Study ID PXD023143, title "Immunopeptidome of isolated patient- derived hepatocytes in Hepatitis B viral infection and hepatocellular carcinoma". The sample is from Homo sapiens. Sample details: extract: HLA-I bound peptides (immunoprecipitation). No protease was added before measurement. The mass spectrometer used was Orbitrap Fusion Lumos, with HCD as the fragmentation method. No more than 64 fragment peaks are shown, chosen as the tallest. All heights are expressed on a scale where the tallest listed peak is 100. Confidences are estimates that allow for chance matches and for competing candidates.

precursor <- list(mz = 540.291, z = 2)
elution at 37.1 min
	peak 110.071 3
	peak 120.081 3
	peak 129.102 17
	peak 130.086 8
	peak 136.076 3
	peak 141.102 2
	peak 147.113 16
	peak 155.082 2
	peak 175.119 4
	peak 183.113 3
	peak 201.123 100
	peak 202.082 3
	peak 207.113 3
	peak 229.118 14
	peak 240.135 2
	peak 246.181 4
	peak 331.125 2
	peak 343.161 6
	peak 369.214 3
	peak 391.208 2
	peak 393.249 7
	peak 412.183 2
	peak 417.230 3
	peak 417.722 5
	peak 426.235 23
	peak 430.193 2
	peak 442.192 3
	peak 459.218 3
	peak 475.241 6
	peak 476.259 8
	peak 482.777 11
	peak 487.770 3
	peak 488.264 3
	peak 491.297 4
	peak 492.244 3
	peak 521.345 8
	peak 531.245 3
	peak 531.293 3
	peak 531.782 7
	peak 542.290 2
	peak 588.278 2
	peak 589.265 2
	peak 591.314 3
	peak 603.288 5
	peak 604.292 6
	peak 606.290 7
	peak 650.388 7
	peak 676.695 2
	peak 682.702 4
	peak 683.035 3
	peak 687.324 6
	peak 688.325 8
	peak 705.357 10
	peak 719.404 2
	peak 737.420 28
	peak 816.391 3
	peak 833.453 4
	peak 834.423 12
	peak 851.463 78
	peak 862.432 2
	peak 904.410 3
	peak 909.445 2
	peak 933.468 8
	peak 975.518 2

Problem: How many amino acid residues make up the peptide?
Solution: 9 residues long.

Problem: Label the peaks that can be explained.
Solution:
  120.081 F immonium
  129.102 y1-H2O
  130.086 y1-NH3
  147.113 y1
  201.123 a2
  202.082 int NS
  229.118 b2
  246.181 y2
  331.125 int NSE
  343.161 b3
  369.214 y6^2
  393.249 y3
  412.183 b4-H2O
  417.230 y7-H2O^2
  417.722 y7-NH3^2
  426.235 y7^2
  430.193 b4
  459.218 int NSEK
  482.777 y8^2
  492.244 int SEKF
  521.345 y4
  531.782 precursor-NH3^2
  650.388 y5
  687.324 b6
  719.404 y6-H2O
  737.420 y6
  816.391 b7-H2O
  833.453 y7-H2O
  851.463 y7
  933.468 b8

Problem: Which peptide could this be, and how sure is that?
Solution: DINSEKFVK - secure, 99%